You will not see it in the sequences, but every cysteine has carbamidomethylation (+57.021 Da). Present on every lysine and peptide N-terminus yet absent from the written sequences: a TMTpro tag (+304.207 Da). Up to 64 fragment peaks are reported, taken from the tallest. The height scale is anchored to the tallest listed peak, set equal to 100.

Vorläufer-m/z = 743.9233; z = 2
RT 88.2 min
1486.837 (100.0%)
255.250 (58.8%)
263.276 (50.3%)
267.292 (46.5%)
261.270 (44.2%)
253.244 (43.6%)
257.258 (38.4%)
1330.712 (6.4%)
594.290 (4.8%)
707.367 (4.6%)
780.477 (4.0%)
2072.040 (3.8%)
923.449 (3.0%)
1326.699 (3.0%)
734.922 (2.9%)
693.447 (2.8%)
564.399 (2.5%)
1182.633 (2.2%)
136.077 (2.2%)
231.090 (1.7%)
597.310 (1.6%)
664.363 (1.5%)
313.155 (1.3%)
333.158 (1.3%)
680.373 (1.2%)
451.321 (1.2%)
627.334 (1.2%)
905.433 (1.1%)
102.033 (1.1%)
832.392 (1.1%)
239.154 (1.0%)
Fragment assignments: y1 +K (451.321), y2 +L (564.399), y3 +E (693.447), y4 +S (780.477), b2 +CE (594.290), b3 +I (707.367), b5 +SE (923.449), b5-H2O (905.433), p-H2O^2+ (734.922), p (1486.837)
Leading candidate: CEISELK (strong)
Mods: only the fixed ones
Theoretical neutral mass: 1485.8358 Da
Precursor error: -2.5 ppm
Matched intensity: 29%
Backbone bonds with an ion: 5 of 6
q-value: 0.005
Measured neutral mass: 1485.832 Da
Stretches of unproven order: C1-E2

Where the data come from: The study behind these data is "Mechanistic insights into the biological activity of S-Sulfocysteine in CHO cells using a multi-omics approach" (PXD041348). The biological material was derived from Cricetulus griseus. Experimental condition: run type: fraction series; strain: CHO-K1 GS; material: cells; extract: tryptic peptides, high pH reversed-phase fraction; fraction: fraction 2. Enzyme: trypsin. Analysis was carried out on timsTOF Pro.